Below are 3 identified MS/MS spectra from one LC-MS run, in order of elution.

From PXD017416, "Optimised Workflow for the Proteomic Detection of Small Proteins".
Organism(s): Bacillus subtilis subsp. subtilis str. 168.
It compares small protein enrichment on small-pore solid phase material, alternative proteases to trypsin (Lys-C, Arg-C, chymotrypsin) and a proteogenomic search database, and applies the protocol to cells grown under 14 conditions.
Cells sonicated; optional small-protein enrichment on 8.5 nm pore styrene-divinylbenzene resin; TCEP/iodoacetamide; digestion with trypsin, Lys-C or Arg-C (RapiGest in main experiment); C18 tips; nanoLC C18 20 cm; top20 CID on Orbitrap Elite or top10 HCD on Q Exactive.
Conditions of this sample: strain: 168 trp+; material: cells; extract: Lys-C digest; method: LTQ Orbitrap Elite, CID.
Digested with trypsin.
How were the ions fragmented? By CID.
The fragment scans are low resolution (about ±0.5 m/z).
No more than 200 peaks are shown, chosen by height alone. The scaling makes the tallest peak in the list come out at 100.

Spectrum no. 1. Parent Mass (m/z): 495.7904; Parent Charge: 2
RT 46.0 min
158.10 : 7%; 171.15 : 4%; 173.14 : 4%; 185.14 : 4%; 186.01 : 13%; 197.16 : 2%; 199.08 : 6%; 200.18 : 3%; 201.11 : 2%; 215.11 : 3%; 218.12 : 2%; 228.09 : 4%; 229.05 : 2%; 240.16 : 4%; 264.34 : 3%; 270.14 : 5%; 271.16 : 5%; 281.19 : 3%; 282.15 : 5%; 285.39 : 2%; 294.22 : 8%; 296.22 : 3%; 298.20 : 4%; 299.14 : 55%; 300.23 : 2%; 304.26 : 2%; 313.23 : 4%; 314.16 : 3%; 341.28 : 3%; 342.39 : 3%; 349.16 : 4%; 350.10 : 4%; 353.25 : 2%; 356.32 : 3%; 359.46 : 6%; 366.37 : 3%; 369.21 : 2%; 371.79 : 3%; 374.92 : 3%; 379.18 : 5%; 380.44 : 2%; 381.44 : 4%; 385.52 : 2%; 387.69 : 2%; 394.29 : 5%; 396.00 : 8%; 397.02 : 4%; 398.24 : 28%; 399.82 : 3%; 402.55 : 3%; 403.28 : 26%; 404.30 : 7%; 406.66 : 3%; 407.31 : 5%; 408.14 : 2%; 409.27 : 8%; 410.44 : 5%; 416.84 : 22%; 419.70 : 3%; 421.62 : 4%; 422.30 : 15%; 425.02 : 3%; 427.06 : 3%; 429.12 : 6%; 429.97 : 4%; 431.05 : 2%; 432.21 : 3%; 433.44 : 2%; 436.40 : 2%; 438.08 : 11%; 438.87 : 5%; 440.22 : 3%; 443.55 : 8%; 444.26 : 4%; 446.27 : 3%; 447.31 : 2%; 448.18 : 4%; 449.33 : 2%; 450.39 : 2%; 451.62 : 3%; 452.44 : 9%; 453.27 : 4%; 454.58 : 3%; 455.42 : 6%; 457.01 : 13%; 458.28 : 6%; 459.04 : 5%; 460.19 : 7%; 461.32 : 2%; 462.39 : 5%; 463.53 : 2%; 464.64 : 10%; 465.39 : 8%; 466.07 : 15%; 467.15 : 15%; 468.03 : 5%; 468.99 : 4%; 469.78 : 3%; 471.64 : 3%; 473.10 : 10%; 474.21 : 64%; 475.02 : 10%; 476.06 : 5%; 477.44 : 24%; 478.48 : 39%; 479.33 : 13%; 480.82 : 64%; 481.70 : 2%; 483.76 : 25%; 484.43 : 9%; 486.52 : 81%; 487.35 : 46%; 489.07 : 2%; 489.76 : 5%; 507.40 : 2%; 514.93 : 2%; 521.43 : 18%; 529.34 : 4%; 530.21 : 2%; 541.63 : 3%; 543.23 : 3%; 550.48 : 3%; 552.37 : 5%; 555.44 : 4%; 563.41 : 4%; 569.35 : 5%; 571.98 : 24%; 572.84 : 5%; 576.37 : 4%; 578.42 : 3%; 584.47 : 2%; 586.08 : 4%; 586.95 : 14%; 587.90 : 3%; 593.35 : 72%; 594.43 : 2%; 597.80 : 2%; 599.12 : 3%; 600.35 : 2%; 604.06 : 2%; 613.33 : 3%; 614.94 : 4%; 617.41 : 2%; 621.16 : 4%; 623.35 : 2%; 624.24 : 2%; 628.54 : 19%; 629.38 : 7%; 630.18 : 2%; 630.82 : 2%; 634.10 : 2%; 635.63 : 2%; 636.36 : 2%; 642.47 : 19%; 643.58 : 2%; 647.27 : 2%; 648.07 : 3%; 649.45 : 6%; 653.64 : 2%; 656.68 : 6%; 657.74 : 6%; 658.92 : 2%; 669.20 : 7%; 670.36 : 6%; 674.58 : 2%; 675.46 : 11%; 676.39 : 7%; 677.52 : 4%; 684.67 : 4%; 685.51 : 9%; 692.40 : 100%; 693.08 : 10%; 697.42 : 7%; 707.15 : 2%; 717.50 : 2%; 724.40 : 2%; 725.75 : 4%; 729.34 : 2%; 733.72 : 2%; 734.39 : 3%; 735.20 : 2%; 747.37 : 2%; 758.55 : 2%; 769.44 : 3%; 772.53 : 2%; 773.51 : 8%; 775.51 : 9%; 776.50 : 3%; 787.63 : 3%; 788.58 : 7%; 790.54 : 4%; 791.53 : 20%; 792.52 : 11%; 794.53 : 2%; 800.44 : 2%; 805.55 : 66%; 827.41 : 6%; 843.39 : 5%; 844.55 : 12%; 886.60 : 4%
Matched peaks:
a2: 158.10
b2: 186.01
a3: 271.16
b3-H2O: 281.19
b3-NH3: 282.15
y2: 294.22
b3: 299.14
b4: 398.24
y6++: 403.28
y3: 422.30
parent-H2O++: 486.52
b5: 569.35
y4: 593.35
y4 iso1: 594.43
y5: 692.40
b6: 697.42
y6: 805.55
b7: 844.55
Likeliest peptide: NALVK[Carbamyl]QFK - probable

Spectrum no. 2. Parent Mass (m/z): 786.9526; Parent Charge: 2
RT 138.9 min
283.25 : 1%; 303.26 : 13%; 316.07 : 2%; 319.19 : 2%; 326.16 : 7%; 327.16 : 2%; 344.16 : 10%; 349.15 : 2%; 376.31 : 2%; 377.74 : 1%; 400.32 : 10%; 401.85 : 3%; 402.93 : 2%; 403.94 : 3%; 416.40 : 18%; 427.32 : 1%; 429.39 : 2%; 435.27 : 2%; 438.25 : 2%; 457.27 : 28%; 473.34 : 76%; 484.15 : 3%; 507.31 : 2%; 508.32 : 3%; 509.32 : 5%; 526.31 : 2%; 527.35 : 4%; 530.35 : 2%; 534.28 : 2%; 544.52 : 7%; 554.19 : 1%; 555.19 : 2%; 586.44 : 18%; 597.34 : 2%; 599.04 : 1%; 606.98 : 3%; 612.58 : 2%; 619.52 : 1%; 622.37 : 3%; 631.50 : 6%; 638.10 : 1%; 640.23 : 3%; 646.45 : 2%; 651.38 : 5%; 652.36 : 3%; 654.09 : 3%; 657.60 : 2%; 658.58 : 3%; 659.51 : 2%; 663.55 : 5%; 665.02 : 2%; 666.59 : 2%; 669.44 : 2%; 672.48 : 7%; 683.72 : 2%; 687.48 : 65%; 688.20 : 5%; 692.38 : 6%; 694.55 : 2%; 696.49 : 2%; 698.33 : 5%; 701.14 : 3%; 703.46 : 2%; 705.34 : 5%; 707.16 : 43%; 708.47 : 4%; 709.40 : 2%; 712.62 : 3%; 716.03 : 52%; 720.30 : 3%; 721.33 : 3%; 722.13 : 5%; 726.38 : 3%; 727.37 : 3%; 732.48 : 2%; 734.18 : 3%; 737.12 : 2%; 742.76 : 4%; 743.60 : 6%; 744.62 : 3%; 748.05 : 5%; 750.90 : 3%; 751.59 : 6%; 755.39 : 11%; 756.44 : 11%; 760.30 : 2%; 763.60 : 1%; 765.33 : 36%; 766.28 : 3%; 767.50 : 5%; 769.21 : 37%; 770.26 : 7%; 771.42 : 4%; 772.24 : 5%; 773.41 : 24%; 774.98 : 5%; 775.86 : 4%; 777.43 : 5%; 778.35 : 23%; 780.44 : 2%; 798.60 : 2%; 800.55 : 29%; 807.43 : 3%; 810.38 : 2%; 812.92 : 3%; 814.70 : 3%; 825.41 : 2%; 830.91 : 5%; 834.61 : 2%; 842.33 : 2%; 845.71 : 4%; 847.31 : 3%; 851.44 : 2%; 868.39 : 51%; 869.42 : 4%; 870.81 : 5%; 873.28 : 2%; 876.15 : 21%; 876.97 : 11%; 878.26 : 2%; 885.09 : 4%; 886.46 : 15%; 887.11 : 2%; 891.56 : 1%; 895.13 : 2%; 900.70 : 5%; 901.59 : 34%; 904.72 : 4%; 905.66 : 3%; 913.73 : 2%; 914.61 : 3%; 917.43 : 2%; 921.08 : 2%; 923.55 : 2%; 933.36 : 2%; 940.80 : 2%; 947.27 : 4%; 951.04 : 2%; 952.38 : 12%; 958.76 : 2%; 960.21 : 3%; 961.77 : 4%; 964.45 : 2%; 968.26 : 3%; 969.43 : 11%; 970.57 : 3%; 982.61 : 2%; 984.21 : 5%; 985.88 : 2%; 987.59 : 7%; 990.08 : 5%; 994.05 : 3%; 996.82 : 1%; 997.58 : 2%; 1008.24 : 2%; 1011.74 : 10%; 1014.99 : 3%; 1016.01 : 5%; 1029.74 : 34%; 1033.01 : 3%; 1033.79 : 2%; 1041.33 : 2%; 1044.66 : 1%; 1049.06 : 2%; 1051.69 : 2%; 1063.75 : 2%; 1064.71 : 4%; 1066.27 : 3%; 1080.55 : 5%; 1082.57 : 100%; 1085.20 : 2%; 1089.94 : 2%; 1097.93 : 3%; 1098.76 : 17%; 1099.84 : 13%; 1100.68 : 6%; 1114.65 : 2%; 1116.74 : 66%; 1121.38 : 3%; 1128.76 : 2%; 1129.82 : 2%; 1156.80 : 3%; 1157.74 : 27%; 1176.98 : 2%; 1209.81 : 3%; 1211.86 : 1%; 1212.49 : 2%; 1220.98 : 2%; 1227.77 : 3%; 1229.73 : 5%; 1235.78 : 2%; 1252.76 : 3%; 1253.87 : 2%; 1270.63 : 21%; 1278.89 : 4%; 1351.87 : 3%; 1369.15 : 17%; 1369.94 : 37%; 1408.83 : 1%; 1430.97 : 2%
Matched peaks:
y3: 303.26
b3-H2O: 326.16
b3: 344.16
y4: 416.40
b4: 457.27
y5: 473.34
b5-H2O: 526.31
b5-NH3: 527.35
y6: 586.44
y7: 687.48
y14-H2O++: 707.16
y14++: 716.03
b7-H2O: 755.39
b7-NH3: 756.44
b7: 773.41
y8: 800.55
b8-H2O: 868.39
b8: 886.46
y9: 901.59
b9: 987.59
y10-H2O: 1011.74
y10: 1029.74
b10-H2O: 1082.57
y11-H2O: 1098.76
y11-H2O iso1: 1099.84
y11: 1116.74
b11: 1157.74
y12: 1229.73
b12-H2O: 1252.76
b12-H2O iso1: 1253.87
b12: 1270.63
b13-H2O: 1351.87
b13: 1369.94
Likeliest peptide: [Carbamyl]-VSNLSQTITIGLVGK - probable

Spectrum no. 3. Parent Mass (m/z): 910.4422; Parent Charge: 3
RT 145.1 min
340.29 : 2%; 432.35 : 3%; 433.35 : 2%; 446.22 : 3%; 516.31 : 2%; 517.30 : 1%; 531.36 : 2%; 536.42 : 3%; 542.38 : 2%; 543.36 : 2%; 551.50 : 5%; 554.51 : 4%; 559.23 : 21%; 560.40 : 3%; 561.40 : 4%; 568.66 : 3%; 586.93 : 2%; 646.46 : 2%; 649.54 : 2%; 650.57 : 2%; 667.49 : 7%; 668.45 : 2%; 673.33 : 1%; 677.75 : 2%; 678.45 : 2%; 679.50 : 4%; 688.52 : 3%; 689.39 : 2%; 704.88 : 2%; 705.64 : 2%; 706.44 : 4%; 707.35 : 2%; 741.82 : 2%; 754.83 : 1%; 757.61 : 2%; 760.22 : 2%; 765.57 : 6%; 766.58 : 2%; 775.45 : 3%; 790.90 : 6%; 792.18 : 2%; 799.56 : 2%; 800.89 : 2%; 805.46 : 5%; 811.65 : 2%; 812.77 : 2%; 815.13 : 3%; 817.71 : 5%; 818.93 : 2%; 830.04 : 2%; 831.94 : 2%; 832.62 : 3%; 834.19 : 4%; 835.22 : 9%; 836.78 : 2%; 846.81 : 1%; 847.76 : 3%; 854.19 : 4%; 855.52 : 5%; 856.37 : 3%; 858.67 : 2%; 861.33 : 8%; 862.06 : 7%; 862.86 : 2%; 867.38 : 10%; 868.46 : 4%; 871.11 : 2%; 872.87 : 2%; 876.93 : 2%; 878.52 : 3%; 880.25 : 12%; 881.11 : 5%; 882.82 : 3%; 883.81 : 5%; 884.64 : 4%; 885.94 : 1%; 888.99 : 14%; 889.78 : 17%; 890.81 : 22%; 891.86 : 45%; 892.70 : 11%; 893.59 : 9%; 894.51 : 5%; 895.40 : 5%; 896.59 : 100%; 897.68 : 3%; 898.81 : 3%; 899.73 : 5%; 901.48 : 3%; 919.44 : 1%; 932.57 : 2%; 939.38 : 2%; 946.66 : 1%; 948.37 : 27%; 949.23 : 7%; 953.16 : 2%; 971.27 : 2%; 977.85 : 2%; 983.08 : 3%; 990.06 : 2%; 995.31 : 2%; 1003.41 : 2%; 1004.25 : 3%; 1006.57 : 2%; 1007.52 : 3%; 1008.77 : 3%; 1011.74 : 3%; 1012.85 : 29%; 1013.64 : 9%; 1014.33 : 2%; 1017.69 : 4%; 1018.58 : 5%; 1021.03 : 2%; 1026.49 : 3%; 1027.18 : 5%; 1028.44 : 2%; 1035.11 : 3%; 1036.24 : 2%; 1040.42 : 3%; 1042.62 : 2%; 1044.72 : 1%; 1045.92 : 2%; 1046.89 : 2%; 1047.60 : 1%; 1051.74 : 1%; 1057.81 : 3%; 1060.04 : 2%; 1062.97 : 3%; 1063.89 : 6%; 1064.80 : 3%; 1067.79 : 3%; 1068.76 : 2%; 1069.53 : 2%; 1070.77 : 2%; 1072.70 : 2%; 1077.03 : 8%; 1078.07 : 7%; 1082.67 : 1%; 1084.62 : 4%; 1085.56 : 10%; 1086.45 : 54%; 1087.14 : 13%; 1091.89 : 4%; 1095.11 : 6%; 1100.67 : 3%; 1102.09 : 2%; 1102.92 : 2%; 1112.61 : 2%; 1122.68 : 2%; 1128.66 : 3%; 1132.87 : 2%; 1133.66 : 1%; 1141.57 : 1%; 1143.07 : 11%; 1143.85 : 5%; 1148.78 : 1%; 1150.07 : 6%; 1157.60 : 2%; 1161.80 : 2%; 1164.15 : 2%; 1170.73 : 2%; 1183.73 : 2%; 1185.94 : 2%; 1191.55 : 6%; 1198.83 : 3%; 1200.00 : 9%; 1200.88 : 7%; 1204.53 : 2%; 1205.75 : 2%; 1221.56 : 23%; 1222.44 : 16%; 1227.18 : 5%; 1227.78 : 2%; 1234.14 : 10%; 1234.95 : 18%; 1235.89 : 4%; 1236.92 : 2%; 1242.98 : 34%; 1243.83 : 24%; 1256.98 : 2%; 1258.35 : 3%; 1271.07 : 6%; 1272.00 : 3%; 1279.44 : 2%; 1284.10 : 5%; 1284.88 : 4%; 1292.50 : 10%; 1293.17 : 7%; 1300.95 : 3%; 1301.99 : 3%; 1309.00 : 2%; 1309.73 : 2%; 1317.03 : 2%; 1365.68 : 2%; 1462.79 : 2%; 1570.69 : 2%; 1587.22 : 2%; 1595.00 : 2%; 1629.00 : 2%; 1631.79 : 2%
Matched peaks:
y4: 432.35
b4: 446.22
b5: 559.23
b5 iso1: 560.40
y6: 678.45
b7: 835.22
y22+++: 867.38
y15++: 891.86
b8: 948.37
b8 iso1: 949.23
y9: 1007.52
y17++: 1012.85
y18++: 1086.45
y19++: 1143.07
b20++ or y20++: 1200.00
y21-H2O++: 1234.14
y21++: 1242.98
b22++: 1292.50
Likeliest peptide: [Carbamyl]-SNSNLFEINC[Carbamidomethyl]NEEKLESFVTALK - probable